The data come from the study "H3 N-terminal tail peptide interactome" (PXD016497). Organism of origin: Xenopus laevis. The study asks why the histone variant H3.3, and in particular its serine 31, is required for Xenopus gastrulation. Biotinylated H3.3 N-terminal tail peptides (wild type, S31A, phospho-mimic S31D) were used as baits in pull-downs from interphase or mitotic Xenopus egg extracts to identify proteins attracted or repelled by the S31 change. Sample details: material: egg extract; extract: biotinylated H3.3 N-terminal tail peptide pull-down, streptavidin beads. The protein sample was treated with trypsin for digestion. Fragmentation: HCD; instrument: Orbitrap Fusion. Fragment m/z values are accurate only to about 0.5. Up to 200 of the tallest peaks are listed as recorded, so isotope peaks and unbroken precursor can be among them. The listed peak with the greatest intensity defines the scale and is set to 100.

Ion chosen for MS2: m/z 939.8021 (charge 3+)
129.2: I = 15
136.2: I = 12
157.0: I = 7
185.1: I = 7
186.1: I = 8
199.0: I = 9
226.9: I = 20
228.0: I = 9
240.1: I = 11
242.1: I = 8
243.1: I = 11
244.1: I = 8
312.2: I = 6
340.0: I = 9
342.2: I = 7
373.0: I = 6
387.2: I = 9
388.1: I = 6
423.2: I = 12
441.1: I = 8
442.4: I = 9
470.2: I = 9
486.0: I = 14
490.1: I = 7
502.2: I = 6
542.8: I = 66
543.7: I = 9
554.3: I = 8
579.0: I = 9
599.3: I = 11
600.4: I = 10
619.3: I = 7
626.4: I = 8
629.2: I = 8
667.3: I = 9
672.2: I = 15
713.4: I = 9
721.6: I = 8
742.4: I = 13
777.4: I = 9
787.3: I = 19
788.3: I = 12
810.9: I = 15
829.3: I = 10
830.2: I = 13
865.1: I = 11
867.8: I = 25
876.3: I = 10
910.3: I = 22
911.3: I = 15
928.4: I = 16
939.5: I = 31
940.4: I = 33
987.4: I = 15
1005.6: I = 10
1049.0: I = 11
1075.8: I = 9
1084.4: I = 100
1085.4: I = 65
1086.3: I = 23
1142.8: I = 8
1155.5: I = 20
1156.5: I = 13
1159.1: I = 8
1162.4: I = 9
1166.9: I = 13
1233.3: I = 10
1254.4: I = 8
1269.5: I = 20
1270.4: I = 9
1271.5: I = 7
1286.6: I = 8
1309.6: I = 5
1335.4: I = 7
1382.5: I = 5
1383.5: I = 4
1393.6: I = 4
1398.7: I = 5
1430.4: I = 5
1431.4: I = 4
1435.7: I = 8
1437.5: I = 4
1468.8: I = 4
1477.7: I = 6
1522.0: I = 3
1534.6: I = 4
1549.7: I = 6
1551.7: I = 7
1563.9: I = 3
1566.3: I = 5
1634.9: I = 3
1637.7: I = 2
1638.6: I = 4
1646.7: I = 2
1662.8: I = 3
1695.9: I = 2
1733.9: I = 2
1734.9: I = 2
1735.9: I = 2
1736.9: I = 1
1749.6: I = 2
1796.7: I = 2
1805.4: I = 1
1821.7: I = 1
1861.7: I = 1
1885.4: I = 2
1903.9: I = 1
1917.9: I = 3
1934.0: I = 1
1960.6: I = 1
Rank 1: GSIEVLIKEYSSELNAPSLDSDSHAR
Confidence: 0.99
Monoisotopic mass: 2816.3828 Da | Error: +0.6 ppm | Intensity explained: 41% | Cleavages seen: 13 of 25 | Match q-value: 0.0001 | Measured neutral mass: 2816.384 Da | Residues the ladder does not order: G1-E4, I7-E13, S21-D22, S23-H24, A25-R26
What each peak is:
157.0: y1-H2O
240.1: b3-H2O
387.2: b4
470.2: y4
542.8: y10(2+)
599.3: b6
672.2: y6
787.3: y7
788.3: y7+i
867.8: b16(2+)
987.4: y9
1084.4: y10
1085.4: y10+i
1155.5: y11
1156.5: y11+i
1166.9: y21(2+)
1269.5: y12
1270.4: y12+i
1286.6: b24(2+)
1382.5: y13
1383.5: y13+i
1435.7: b13
1662.8: b15
1733.9: b16
1734.9: b16+i
1917.9: b18